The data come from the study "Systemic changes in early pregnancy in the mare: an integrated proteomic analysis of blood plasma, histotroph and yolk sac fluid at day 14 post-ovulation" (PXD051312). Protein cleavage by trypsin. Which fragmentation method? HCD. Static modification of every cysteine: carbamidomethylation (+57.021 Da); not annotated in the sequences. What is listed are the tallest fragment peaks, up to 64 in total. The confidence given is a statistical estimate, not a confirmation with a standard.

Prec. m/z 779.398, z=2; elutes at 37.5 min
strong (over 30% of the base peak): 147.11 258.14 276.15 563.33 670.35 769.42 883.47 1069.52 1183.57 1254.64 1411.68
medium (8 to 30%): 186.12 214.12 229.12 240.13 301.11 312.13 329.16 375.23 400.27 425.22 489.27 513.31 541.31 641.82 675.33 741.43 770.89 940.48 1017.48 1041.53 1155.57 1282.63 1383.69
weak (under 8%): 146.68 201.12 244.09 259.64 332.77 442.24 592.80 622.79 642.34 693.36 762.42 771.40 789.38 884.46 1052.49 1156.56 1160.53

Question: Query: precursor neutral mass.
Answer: In daltons, 1556.781, from (m/z − 1.00728) × 2.

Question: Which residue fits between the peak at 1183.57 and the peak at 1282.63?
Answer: A residue mass of 99.07, that of valine (V), matches the observed gap of 99.06.

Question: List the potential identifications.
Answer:
  GDRLVEVNGENVEK - firm, 99%

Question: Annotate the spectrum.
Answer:
- 1183.57: b11
- 258.14: y2-H2O
- 1069.52: b10
- 147.11: y1
- 1254.64: a12
- 670.35: b6
- 276.15: y2
- 883.47: b8
- 1411.68: b13
- 769.42: b7
- 940.48: b9
- 1282.63: b12
- 329.16: b3
- 541.31: b5
- 1155.57: a11
- 489.27: y4
- 1041.53: a10
- 770.89: parent-NH3++
- 312.13: b3-NH3
- 301.11: int NGE
- 214.12: int VN
- 375.23: y3
- 675.33: y6
- 186.12: int VN-CO
- 513.31: a5
- 741.43: a7
- 1017.48: y9
- 229.12: int VE
- 425.22: b4-NH3
- 641.82: b12++
- 789.38: y7
- 693.36: y12++
- 201.12: int VE-CO
- 442.24: b4
- 244.09: int EN